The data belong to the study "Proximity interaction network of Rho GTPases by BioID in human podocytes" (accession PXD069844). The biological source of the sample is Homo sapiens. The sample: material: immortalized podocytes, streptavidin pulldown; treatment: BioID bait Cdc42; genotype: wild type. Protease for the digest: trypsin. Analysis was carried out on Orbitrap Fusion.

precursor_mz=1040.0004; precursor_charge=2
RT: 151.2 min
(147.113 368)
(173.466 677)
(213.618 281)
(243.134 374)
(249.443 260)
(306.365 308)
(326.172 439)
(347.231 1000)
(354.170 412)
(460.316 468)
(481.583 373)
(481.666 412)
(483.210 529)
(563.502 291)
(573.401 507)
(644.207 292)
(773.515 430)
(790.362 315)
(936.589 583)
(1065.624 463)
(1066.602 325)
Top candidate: (-17.03)-QEIEC(+58.01)QNQEYSLLLSIK
Estimated probability: 0.99
Modifications: cyclisation to pyroglutamate on the N-terminus and carboxymethylation on C5
Mass error: -0.7 ppm
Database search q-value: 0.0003
Taxon: Homo sapiens
What each peak is: {"y3": 347.23, "y8": 936.59, "b4": 483.21, "y5": 573.40, "y4": 460.32, "y9": 1065.62, "a3": 326.17, "y7": 773.52, "b3": 354.17, "int EI": 243.13, "y1": 147.11}